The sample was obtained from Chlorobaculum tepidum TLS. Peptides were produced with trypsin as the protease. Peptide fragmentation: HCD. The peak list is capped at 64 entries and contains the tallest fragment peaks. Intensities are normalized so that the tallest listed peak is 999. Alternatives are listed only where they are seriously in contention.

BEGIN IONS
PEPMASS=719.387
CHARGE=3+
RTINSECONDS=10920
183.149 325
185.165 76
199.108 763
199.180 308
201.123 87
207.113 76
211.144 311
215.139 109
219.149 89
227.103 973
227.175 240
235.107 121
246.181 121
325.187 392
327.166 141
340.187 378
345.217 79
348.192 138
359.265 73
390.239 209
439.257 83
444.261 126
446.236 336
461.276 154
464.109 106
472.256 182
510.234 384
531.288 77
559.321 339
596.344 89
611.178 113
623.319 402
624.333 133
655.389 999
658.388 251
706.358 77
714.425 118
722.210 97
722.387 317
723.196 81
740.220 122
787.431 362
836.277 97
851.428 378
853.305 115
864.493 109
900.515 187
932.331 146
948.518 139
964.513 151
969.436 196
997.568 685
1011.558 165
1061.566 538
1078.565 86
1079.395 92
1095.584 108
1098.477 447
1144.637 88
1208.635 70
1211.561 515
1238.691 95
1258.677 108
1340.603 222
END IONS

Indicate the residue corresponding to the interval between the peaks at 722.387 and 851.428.
Spacing 129.041 -> glutamate (E), residue mass 129.043.

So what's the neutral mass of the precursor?
2155.139 Da, i.e. (m/z − 1.00728) × 3.

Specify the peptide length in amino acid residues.
It contains 18 residues.

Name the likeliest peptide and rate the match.
LLYAYPLNFPLEVISTM[Oxidation]R
Confidence: high

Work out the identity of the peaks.
y9-CH4SO (997.568) | y9 (1061.566) | y5 (623.319) | internal PLN (325.187) | y4 (510.234) | internal PLE (340.187) | y7 (851.428) | y7-CH4SO (787.431) | y5-CH4SO (559.321) | y4-CH4SO (446.236) | y6 (722.387) | a2 (199.180) | y6-CH4SO (658.388) | b2 (227.175) | b3 (390.239) | y8-CH4SO (900.515) | internal PLNF (472.256) | b4 (461.276) | y8 (964.513) | b8 (948.518) | internal LYA (348.192) | b5 (624.333) | y11-CH4SO (1258.677) | b9 (1095.584) | a5 (596.344) | y10-CH4SO (1144.637) | b9-NH3 (1078.565) | internal PLEV (439.257) | y9(2+) (531.288) | y10 (1208.635)

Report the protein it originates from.
Ribosomal protein uS12 methylthiotransferase RimO (rimO, Q8KCL7), residues 225 to 242.